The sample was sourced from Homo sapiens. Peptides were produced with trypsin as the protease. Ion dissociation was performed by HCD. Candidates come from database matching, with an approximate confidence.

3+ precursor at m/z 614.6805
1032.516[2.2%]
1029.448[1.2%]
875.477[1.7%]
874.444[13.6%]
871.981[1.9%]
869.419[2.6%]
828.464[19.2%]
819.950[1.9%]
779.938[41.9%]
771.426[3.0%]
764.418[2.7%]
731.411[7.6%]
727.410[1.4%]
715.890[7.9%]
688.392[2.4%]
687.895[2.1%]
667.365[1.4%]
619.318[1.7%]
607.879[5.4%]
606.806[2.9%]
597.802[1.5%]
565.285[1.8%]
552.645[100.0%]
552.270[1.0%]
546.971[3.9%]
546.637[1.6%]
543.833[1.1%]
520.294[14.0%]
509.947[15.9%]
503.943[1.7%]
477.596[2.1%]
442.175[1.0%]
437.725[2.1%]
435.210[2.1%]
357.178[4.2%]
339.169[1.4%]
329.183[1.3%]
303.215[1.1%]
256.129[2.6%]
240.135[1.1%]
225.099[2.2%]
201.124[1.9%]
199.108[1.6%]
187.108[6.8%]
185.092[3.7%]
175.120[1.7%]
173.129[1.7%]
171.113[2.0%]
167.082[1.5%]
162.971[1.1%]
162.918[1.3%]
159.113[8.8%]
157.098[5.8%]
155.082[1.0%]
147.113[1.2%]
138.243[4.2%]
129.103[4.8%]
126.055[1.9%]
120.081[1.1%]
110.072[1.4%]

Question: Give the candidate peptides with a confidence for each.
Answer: VSPPSC[+57.0215]PPHRLPTLRK
Conf.: 0.99

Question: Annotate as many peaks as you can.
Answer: 147.11: y(1) | 303.22: y(2) | 607.88: y(10)²⁺ | 687.90: y(11)²⁺ | 731.41: y(12)²⁺ | 779.94: y(13)²⁺ | 520.29: y(13)³⁺ | 828.46: y(14)²⁺ | 552.65: y(14)³⁺ | 871.98: y(15)²⁺ | 187.11: b(2) | 129.10: y(1)-H2O | 771.43: y(13)-NH3²⁺ | 819.95: y(14)-NH3²⁺ | 159.11: a(2) | 442.18: int. PPSC[+57.0215] | 110.07: imm(H) | 688.39: y(11)²⁺ 13C